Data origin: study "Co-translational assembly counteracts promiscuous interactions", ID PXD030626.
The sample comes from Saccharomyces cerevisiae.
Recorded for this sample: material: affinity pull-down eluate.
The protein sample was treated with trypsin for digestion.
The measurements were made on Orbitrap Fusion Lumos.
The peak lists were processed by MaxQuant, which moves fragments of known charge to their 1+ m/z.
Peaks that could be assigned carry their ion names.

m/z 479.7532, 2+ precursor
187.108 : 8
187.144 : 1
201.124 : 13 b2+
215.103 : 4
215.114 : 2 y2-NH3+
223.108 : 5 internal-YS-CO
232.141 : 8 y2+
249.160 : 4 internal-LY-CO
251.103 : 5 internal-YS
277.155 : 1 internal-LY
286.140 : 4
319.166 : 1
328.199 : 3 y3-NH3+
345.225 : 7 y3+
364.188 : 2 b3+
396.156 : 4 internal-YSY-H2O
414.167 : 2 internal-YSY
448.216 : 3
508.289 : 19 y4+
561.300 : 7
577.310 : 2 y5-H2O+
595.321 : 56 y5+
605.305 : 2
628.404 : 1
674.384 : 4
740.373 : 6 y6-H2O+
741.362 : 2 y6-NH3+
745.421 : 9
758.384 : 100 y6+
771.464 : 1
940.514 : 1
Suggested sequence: SLYSYIGR - 0.99
PTMs: none | Elemental formula: C44H67N11O13 | Matched intensity: 84% | Bonds covered: 5 of 7